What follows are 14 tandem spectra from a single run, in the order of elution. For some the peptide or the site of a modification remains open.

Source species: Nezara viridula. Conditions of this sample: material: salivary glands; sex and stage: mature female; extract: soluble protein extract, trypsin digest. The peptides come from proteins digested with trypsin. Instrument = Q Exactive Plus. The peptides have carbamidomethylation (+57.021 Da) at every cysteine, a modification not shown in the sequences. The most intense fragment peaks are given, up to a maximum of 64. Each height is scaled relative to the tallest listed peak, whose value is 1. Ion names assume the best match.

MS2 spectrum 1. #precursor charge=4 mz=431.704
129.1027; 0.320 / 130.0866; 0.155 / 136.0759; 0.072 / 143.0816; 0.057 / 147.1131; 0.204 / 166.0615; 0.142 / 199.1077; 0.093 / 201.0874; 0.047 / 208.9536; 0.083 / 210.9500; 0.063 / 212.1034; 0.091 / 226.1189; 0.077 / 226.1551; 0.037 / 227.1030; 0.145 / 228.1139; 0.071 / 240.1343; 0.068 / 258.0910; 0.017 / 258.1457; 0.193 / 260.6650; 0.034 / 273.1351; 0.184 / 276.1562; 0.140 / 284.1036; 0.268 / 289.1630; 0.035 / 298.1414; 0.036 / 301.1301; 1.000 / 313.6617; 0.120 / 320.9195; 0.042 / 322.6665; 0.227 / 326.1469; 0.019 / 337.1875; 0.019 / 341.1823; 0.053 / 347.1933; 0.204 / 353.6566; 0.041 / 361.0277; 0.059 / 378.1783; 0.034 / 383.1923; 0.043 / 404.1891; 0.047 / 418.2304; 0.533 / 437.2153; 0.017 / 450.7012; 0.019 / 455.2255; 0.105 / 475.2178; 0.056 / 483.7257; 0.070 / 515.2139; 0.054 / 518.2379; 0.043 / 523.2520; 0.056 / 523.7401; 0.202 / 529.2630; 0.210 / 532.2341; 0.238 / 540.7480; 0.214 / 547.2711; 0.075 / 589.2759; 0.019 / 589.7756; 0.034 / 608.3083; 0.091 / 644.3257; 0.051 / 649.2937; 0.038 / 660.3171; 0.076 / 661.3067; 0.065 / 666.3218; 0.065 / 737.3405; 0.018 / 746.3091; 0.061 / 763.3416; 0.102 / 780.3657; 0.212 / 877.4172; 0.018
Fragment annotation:
| m/z | ion |
|---|---|
| 129.10 | y1-18 |
| 130.09 | y1-17 |
| 136.08 | immonium Y |
| 143.08 | internal AA |
| 147.11 | y1 |
| 199.11 | internal PE-28 |
| 201.09 | internal EA |
| 212.10 | internal NP |
| 227.10 | internal PE |
| 258.15 | y2-18 |
| 273.14 | a2 |
| 276.16 | y2 |
| 298.14 | internal PEA |
| 301.13 | b2 |
| 313.66 | y6-18^2 |
| 322.67 | y6^2 |
| 326.15 | internal NPN |
| 341.18 | internal PDK |
| 347.19 | y3 |
| 378.18 | b6^2 |
| 418.23 | y4 |
| 455.23 | internal PDKN |
| 475.22 | b8-17^2 |
| 483.73 | b8^2 |
| 529.26 | y5-18 |
| 532.23 | b9-17^2 |
| 540.75 | b9^2 |
| 547.27 | y5 |
| 589.28 | b10^2 |
| 644.33 | y6 |
| 666.32 | internal PDKNPN |
| 737.34 | b6-18 |
Potential peptides:
1) YHPDKNPNNPEAAEK (0.90)
Molecular formula: C74H110N22O26 | Theoretical neutral mass: 1722.7962 Da | Backbone bonds with an ion: 9 of 14 | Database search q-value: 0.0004 | Protein: J domain-containing protein (NEZAVI_LOCUS6130, A0A9P0MLU2) | Order taken from the database: Y1-H2, P3-N6, P7-N8

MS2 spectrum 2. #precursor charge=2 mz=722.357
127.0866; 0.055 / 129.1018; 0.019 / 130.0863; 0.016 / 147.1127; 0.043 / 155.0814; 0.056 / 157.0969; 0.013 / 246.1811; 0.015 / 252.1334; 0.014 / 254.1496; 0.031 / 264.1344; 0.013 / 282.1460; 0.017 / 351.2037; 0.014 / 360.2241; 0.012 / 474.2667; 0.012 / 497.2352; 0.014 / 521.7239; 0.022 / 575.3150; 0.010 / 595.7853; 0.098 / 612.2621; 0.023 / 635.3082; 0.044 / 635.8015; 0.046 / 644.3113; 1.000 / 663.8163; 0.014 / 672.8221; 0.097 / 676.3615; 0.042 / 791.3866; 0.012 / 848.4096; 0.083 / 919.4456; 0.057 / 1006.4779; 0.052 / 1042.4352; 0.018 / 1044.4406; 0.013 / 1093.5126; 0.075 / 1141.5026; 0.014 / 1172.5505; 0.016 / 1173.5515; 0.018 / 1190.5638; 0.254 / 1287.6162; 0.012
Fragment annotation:
| m/z | ion |
|---|---|
| 127.09 | internal GP-28 |
| 129.10 | a2 |
| 130.09 | y1-17 |
| 147.11 | y1 |
| 155.08 | internal GP |
| 157.10 | b2 |
| 246.18 | y2 |
| 252.13 | internal GPP |
| 254.15 | b3 |
| 264.13 | internal PPS-18 |
| 282.15 | internal PPS |
| 351.20 | b4 |
| 360.22 | y3 |
| 474.27 | y4 |
| 497.24 | internal PPSSAG |
| 575.32 | y5 |
| 595.79 | y12^2 |
| 635.31 | b8-18 |
| 635.80 | y13-17^2 |
| 644.31 | y13^2 |
| 663.82 | y14-18^2 |
| 672.82 | y14^2 |
| 676.36 | y6 |
| 791.39 | y7 |
| 848.41 | y8 |
| 919.45 | y9 |
| 1006.48 | y10 |
| 1093.51 | y11 |
| 1172.55 | y12-18 |
| 1173.55 | y12-18+i |
| 1190.56 | y12 |
| 1287.62 | y13 |
Potential peptides:
1) VGPPSSAGDTTNNVK (0.99)
Molecular formula: C59H98N18O24 | Theoretical neutral mass: 1442.7001 Da | Backbone bonds with an ion: 14 of 14 | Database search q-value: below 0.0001 | Protein: Ras-related protein Rab-1A (NEZAVI_LOCUS4836, A0A9P0EBG1) | Order taken from the database: none

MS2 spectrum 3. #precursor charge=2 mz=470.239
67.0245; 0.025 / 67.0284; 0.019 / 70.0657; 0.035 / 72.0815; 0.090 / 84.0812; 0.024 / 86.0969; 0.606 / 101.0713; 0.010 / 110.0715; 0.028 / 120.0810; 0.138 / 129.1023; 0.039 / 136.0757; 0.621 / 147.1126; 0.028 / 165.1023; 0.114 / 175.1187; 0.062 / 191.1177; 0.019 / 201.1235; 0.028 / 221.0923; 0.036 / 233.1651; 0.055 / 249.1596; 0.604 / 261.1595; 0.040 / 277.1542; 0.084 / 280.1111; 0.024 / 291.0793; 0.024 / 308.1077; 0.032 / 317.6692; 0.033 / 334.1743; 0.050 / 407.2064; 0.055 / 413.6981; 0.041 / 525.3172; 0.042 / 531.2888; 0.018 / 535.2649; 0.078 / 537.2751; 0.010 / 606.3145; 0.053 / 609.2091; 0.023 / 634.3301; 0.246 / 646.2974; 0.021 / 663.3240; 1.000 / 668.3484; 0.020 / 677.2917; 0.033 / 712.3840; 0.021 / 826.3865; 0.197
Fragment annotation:
| m/z | ion |
|---|---|
| 86.10 | immonium L/I |
| 101.07 | immonium Q |
| 136.08 | immonium Y |
| 175.12 | y1 |
| 221.09 | internal YG |
| 249.16 | a2 |
| 277.15 | b2 |
| 334.17 | b3 |
| 407.21 | y3 |
| 413.70 | y7^2 |
| 535.26 | y4 |
| 646.30 | y6-17 |
| 663.32 | y6 |
| 826.39 | y7 |
Potential peptides:
1) LYGAQTMR (0.99)
Molecular formula: C40H66N12O12S | Theoretical neutral mass: 938.4644 Da | Backbone bonds with an ion: 6 of 7 | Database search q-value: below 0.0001 | Protein: fumarate hydratase (NEZAVI_LOCUS10569, A0A9P0MR44) | Order taken from the database: T6-M7

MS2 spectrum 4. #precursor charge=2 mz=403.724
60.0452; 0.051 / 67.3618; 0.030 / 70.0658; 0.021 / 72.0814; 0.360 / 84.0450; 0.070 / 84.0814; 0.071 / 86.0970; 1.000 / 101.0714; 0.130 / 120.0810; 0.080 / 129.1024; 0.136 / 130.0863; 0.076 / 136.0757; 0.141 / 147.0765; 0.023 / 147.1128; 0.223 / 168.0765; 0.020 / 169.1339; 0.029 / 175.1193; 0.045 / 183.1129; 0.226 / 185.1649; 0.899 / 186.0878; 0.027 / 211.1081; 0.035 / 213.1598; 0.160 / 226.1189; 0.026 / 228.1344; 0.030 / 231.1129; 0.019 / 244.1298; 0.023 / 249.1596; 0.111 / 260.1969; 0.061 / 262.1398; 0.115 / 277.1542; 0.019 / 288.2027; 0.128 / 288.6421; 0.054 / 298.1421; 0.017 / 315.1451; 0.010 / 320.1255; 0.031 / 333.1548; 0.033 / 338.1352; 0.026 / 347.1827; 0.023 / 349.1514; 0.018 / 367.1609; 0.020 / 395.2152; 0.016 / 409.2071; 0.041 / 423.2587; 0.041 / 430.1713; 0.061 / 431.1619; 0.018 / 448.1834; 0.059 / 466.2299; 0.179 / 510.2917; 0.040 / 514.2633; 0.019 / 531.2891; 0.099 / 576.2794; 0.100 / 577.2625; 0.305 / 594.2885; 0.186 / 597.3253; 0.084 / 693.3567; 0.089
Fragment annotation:
| m/z | ion |
|---|---|
| 72.08 | immonium V |
| 84.05 | immonium Q-17 |
| 84.08 | immonium K-17 |
| 86.10 | immonium L/I |
| 101.07 | immonium Q |
| 120.08 | immonium F |
| 129.10 | y1-18 |
| 130.09 | y1-17 |
| 147.11 | y1 |
| 185.16 | a2 |
| 186.09 | internal QG |
| 213.16 | b2 |
| 228.13 | internal VQ |
| 244.13 | y2-18 |
| 262.14 | y2 |
| 288.64 | y5-18^2 |
| 320.13 | internal GFD |
| 333.15 | internal QGF |
| 347.18 | y6^2 |
| 395.22 | parent-17^2 |
| 409.21 | y3 |
| 448.18 | internal QGFD |
| 466.23 | y4 |
| 576.28 | y5-18 |
| 577.26 | y5-17 |
| 594.29 | y5 |
| 693.36 | y6 |
Potential peptides:
1) LVQGFDK (0.99)
Molecular formula: C37H59N9O11 | Theoretical neutral mass: 805.4334 Da | Backbone bonds with an ion: 6 of 6 | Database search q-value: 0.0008 | Protein: Profilin (NEZAVI_LOCUS6331, A0A9P0MMB5) | Order taken from the database: none

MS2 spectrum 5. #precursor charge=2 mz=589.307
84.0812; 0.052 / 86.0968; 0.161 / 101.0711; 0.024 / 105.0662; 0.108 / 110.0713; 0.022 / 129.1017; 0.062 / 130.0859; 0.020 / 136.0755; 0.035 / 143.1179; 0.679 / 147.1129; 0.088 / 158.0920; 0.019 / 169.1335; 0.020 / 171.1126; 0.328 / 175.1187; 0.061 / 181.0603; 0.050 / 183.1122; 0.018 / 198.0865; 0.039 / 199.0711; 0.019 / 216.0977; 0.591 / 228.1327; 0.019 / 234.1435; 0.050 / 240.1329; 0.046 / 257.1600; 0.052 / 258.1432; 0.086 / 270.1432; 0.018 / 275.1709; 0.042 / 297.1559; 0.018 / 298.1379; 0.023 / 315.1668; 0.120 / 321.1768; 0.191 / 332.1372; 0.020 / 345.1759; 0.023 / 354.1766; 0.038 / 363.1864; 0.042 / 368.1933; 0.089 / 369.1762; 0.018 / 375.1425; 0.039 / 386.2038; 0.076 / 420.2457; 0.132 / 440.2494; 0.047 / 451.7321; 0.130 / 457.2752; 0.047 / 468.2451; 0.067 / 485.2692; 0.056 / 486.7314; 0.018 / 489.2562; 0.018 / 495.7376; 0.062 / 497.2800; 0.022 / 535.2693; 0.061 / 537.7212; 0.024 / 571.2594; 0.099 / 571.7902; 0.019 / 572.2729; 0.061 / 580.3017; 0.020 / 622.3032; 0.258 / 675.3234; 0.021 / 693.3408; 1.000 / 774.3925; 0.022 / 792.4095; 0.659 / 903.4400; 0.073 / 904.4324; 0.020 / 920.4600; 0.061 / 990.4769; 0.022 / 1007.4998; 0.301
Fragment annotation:
| m/z | ion |
|---|---|
| 84.08 | immonium K-17 |
| 86.10 | immonium L/I |
| 101.07 | immonium Q |
| 129.10 | y1-18 |
| 130.09 | y1-17 |
| 143.12 | a2 |
| 147.11 | y1 |
| 171.11 | b2 |
| 198.09 | internal SQ-18 |
| 216.10 | internal SQ |
| 228.13 | internal QV |
| 234.14 | y2 |
| 240.13 | b3-18 |
| 258.14 | b3 |
| 297.16 | internal SQV-18 |
| 315.17 | internal SQV |
| 321.18 | y3 |
| 368.19 | b4-18 |
| 369.18 | b4-17 |
| 386.20 | b4 |
| 420.25 | y4 |
| 451.73 | y9-18^2 |
| 457.28 | a5 |
| 468.25 | b5-17 |
| 485.27 | b5 |
| 495.74 | y10-17^2 |
| 535.27 | y5 |
| 580.30 | parent-18^2 |
| 622.30 | y6 |
| 675.32 | y7-18 |
| 693.34 | y7 |
| 774.39 | y8-18 |
| 792.41 | y8 |
| 903.44 | y9-17 |
| 920.46 | y9 |
| 990.48 | y10-17 |
| 1007.50 | y10 |
Potential peptides:
1) GISQVASDVSSK (0.99)
Molecular formula: C48H84N14O20 | Theoretical neutral mass: 1176.5986 Da | Backbone bonds with an ion: 10 of 11 | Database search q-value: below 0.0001 | Protein: Neuropeptide (NEZAVI_LOCUS15768, A0A9P0MZJ6) | Order taken from the database: G1-I2

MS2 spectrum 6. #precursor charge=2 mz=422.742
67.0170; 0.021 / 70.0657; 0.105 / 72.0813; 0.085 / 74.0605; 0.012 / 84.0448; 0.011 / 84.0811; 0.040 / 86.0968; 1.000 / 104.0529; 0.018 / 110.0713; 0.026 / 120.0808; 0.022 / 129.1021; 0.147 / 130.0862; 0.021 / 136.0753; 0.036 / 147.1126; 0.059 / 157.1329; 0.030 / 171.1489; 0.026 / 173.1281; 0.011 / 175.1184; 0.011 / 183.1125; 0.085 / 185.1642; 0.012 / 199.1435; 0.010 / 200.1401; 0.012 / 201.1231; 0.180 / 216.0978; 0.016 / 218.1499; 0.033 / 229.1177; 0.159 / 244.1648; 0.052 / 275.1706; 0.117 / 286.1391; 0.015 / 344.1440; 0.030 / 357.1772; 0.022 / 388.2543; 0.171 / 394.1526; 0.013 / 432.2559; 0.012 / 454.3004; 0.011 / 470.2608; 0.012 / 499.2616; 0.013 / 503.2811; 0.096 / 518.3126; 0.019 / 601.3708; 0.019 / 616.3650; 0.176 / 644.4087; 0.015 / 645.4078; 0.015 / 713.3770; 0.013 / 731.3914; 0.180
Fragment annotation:
| m/z | ion |
|---|---|
| 84.08 | immonium K-17 |
| 86.10 | immonium L/I |
| 129.10 | y1-18 |
| 130.09 | y1-17 |
| 147.11 | y1 |
| 200.14 | y2-18 |
| 201.12 | a2 |
| 218.15 | y2 |
| 229.12 | b2 |
| 275.17 | y3 |
| 286.14 | internal DIG |
| 344.14 | internal DLD |
| 357.18 | internal DIGA |
| 388.25 | y4 |
| 503.28 | y5 |
| 616.37 | y6 |
| 713.38 | y7-18 |
| 731.39 | y7 |
Potential peptides:
1) LDLDIGAK (0.99)
Molecular formula: C37H65N9O13 | Theoretical neutral mass: 843.4702 Da | Backbone bonds with an ion: 7 of 7 | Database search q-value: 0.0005 | Protein: Dolichyl-diphosphooligosaccharide--protein glycosyltransferase subunit 2 (NEZAVI_LOCUS12781, A0A9P0HLS2) | Order taken from the database: none

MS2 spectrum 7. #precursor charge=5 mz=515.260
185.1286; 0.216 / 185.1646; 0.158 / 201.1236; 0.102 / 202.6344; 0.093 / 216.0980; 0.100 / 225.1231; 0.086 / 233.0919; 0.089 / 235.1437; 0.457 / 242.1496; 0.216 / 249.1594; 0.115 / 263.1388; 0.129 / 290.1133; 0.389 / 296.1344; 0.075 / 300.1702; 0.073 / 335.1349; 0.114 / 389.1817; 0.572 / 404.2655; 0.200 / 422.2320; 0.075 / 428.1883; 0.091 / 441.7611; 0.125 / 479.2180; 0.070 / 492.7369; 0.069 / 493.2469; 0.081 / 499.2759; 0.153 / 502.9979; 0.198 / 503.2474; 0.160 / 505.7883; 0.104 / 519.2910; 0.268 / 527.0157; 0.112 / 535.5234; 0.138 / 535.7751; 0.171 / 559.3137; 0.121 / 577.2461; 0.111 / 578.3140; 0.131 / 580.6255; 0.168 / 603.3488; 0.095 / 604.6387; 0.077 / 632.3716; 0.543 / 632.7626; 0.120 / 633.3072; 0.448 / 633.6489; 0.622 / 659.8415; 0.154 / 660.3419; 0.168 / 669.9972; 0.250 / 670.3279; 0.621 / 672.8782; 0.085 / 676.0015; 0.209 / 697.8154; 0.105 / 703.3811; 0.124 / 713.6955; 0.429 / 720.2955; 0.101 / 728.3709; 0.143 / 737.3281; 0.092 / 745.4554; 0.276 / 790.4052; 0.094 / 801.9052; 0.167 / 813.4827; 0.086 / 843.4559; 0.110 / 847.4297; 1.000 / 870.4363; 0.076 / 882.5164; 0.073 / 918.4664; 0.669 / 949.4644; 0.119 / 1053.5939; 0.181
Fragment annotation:
| m/z | ion |
|---|---|
| 202.63 | y3^2 |
| 249.16 | y6^3 |
| 296.13 | internal SAH |
| 335.13 | b3 |
| 404.27 | y3 |
| 441.76 | y7^2 |
| 519.29 | y4 |
| 578.31 | y10^2 |
| 580.63 | y14^3 |
| 632.37 | y5 |
| 659.84 | y11^2 |
| 660.34 | y11^2+i |
| 676.00 | y17^3 |
| 713.70 | y18^3 |
| 728.37 | y12^2 |
| 745.46 | y6 |
| 801.91 | y13^2 |
| 870.44 | y14^2 |
| 882.52 | y7 |
| 949.46 | y16^2 |
Potential peptides:
1) GNYVLQSAHFHYGSEHLIDTKR (0.99)
Molecular formula: C115H170N34O34 | Theoretical neutral mass: 2571.2619 Da | Backbone bonds with an ion: 14 of 21 | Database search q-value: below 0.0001 | Protein: Carbonic anhydrase (NEZAVI_LOCUS622, A0A9P0E6A7) | Order taken from the database: G1-Y3, S7-A8, G13-E15, T20-R22

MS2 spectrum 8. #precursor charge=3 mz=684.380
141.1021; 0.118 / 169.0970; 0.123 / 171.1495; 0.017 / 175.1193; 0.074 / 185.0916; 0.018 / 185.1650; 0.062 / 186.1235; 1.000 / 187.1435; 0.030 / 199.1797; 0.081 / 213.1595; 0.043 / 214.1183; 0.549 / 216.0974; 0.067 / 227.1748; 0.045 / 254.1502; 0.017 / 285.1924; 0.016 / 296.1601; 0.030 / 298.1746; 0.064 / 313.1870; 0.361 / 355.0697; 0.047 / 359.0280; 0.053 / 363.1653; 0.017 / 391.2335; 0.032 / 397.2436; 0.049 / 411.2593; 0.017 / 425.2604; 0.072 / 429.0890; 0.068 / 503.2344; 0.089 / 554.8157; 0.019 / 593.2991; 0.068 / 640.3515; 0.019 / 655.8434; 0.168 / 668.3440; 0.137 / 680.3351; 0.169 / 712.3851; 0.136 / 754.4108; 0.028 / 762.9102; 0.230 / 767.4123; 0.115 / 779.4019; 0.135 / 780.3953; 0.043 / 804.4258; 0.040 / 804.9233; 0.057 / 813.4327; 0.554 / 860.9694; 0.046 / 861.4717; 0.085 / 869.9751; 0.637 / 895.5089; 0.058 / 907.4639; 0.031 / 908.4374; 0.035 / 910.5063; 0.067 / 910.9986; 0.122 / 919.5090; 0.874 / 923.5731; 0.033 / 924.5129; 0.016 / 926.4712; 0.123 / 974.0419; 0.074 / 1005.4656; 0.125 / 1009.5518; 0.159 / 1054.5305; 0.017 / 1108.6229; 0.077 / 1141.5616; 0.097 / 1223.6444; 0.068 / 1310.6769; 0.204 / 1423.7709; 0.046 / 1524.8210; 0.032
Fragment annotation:
| m/z | ion |
|---|---|
| 175.12 | y1 |
| 185.17 | internal VL-28 |
| 186.12 | a2 |
| 213.16 | internal VL |
| 214.12 | b2 |
| 285.19 | a3 |
| 296.16 | b3-17 |
| 313.19 | b3 |
| 425.26 | y3 |
| 554.82 | y9^2 |
| 655.84 | y11^2 |
| 668.34 | y5 |
| 712.39 | y12^2 |
| 762.91 | y13^2 |
| 767.41 | y6 |
| 804.43 | y14-18^2 |
| 804.92 | b15-18^2 |
| 813.43 | y14^2 |
| 860.97 | y15-18^2 |
| 861.47 | y15-17^2 |
| 869.98 | y15^2 |
| 895.51 | y7 |
| 910.51 | y16-18^2 |
| 911.00 | y16-17^2 |
| 919.51 | y16^2 |
| 926.47 | b9-17 |
| 1009.55 | y8 |
| 1108.62 | y9 |
| 1223.64 | y10 |
| 1310.68 | y11 |
| 1423.77 | y12 |
| 1524.82 | y13 |
Potential peptides:
1) NVVLTTISDVNKVNEHIR (0.99)
Molecular formula: C88H151N27O29 | Theoretical neutral mass: 2050.1171 Da | Backbone bonds with an ion: 14 of 17 | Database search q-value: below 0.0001 | Protein: Uncharacterized protein (NEZAVI_LOCUS7854, A0A9P0MPH9) | Order taken from the database: N1-V2, N14-E15, H16-I17

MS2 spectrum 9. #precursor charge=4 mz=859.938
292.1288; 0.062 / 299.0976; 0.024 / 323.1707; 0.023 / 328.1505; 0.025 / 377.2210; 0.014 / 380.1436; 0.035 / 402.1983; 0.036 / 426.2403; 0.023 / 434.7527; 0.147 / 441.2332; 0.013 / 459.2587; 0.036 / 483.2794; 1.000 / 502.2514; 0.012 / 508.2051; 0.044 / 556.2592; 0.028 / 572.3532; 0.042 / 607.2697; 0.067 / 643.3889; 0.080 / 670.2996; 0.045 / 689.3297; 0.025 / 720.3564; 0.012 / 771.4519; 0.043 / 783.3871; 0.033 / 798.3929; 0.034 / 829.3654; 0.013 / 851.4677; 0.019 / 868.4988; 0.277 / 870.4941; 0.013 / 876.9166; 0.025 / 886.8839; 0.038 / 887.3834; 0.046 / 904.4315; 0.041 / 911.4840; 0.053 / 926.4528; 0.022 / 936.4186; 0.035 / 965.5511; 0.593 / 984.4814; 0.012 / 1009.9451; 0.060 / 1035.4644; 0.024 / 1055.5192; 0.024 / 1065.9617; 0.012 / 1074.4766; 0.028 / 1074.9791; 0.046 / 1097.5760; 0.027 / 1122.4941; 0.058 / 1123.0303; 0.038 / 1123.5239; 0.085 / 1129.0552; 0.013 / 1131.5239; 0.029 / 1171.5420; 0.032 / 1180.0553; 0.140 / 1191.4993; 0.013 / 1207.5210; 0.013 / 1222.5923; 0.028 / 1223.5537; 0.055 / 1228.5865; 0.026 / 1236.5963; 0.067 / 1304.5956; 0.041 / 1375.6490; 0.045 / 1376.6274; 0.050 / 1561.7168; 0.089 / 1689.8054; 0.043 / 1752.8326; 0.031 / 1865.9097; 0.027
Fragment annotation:
| m/z | ion |
|---|---|
| 292.13 | internal YQ |
| 323.17 | internal PPQ |
| 328.15 | internal PTE |
| 380.14 | b3 |
| 426.24 | y8-17^2 |
| 434.75 | y8^2 |
| 441.23 | internal PTEL |
| 483.28 | y9^2 |
| 508.21 | b4 |
| 556.26 | internal PTELD |
| 572.35 | y5 |
| 607.27 | b5 |
| 643.39 | y6 |
| 670.30 | internal PTELDN |
| 720.36 | b6 |
| 771.45 | y7 |
| 851.47 | y8-17 |
| 868.50 | y8 |
| 965.55 | y9 |
| 1123.03 | b19^2 |
| 1123.52 | b19^2+i |
| 1171.54 | b20-17^2 |
| 1180.06 | b20^2 |
| 1191.50 | b10 |
| 1236.60 | b21^2 |
| 1304.60 | b11 |
| 1375.65 | b12 |
| 1561.72 | b13 |
| 1689.81 | b14 |
Potential peptides:
1) SEYQVLCSSHIAWKPTELDNIPPQAIQVGR (0.99)
Molecular formula: C152H238N42O47S | Theoretical neutral mass: 3435.7245 Da | Backbone bonds with an ion: 16 of 29 | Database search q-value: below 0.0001 | Protein: Uncharacterized protein (NEZAVI_LOCUS11863, A0A9P0HK59) | Order taken from the database: S1-Y3, C7-H10, P15-D19, I26-R30

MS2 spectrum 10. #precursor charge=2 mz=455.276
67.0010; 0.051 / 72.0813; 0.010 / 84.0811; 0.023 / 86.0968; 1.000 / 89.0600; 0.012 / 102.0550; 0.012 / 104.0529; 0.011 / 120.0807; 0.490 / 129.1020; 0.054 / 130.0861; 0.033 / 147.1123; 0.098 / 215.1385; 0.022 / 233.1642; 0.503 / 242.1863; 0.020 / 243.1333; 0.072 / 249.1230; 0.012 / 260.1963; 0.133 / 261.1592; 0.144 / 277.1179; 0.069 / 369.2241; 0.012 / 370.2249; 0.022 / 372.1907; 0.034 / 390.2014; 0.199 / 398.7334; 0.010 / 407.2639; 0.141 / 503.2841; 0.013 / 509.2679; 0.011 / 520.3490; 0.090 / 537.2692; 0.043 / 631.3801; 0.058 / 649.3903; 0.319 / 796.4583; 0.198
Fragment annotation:
| m/z | ion |
|---|---|
| 84.08 | immonium K-17 |
| 86.10 | immonium L/I |
| 102.06 | immonium E |
| 120.08 | immonium F |
| 129.10 | y1-18 |
| 130.09 | y1-17 |
| 147.11 | y1 |
| 215.14 | internal EI-28 |
| 233.16 | a2 |
| 242.19 | y2-18 |
| 243.13 | internal EI |
| 249.12 | internal FE-28 |
| 260.20 | y2 |
| 261.16 | b2 |
| 277.12 | internal FE |
| 372.19 | b3-18 |
| 390.20 | b3 |
| 398.73 | y6^2 |
| 407.26 | y3 |
| 503.28 | b4 |
| 520.35 | y4 |
| 537.27 | internal FEIF |
| 631.38 | y5-18 |
| 649.39 | y5 |
| 796.46 | y6 |
Potential peptides:
1) LFEIFLK (0.99)
Molecular formula: C47H72N8O10 | Theoretical neutral mass: 908.5371 Da | Backbone bonds with an ion: 6 of 6 | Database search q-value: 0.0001 | Protein: dolichyl-diphosphooligosaccharide--protein glycotransferase (NEZAVI_LOCUS9864, A0A9P0MS63) | Order taken from the database: none

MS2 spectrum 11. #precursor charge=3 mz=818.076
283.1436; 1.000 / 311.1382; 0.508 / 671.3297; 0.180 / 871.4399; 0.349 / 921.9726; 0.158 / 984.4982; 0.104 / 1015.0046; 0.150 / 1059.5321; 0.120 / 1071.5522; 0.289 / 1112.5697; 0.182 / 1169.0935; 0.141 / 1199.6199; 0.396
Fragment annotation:
| m/z | ion |
|---|---|
| 283.14 | a2 |
| 311.14 | b2 |
| 671.33 | y6 |
| 871.44 | y8 |
| 921.97 | y17^2 |
| 1015.00 | y19^2 |
| 1071.55 | y20^2 |
| 1199.62 | y11 |
Potential peptides:
1) FYLDATQTEALSQLSIHMANAK (0.90)
Molecular formula: C108H170N28O35S | Theoretical neutral mass: 2451.2104 Da | Backbone bonds with an ion: 6 of 21 | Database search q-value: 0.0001 | Protein: Dynein heavy chain, cytoplasmic (NEZAVI_LOCUS2277, A0A9P0DZZ6) | Order taken from the database: F1-Y2, D4-A5, T6-L11, S12-L14, S15-I16, H17-K22

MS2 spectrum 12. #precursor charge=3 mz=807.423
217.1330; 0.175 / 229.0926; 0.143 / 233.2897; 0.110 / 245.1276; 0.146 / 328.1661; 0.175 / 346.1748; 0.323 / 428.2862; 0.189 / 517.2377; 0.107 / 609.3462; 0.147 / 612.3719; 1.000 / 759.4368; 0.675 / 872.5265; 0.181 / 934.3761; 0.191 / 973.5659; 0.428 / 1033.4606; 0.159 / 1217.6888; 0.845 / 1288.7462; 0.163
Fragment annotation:
| m/z | ion |
|---|---|
| 217.13 | internal PF-28 |
| 229.09 | b2 |
| 245.13 | internal PF |
| 328.17 | internal PFT-18 |
| 346.17 | internal PFT |
| 428.29 | y4 |
| 609.35 | y11^2 |
| 612.37 | y6 |
| 759.44 | y7 |
| 872.53 | y8 |
| 934.38 | b8 |
| 973.57 | y9 |
| 1033.46 | b9 |
| 1217.69 | y11 |
| 1288.75 | y12 |
Potential peptides:
1) NNFDENSLVVAPFTLFPSPIAK (0.90)
Molecular formula: C113H170N26O33 | Theoretical neutral mass: 2419.2424 Da | Backbone bonds with an ion: 10 of 21 | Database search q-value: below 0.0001 | Protein: Glutathione synthetase (NEZAVI_LOCUS12896, A0A9P0HM93) | Order taken from the database: F3-L8, P12-F13, P17-S18, P19-K22

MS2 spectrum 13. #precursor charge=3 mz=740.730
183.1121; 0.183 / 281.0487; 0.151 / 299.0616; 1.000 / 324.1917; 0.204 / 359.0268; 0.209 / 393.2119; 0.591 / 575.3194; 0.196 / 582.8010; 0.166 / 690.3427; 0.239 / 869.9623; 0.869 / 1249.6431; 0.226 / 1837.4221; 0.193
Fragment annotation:
| m/z | ion |
|---|---|
| 183.11 | a2 |
| 324.19 | b3 |
| 393.21 | b4-18 |
| 575.32 | y5 |
| 690.34 | y6 |
| 869.96 | y16^2 |
| 1249.64 | y11 |
Potential peptides:
1) [-17.0265]-QVLSAPGVHVFGELLDMPSIK (0.90)
Molecular formula: C102H162N24O29S | Theoretical neutral mass: 2219.1660 Da | Backbone bonds with an ion: 5 of 20 | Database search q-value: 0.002 | Protein: PCI domain-containing protein (NEZAVI_LOCUS7352, A0A9P0H944) | Order taken from the database: Q1-L3, S4-A5, P6-V10, F11-L15, M17-K21

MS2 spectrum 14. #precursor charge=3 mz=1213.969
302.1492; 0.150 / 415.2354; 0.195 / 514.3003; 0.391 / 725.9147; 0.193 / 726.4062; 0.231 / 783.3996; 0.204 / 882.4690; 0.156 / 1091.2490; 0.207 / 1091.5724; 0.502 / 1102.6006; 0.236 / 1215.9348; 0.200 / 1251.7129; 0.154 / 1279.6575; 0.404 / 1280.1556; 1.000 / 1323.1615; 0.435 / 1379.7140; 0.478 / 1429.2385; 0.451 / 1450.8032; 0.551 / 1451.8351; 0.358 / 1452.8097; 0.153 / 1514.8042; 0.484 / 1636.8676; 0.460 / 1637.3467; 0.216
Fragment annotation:
| m/z | ion |
|---|---|
| 302.15 | internal PFG |
| 415.24 | internal PFGL |
| 514.30 | internal PFGLV |
| 725.91 | y14^2 |
| 783.40 | b8 |
| 882.47 | b9 |
| 1279.66 | y24^2 |
| 1280.16 | y24^2+i |
| 1323.16 | y25^2 |
| 1379.71 | y26^2 |
| 1429.24 | y27^2 |
| 1450.80 | y14 |
Potential peptides:
1) [-17.0265]-QASVPFGLVLSPMAEVADKEHPPPLVSFGEVGPVR (0.60)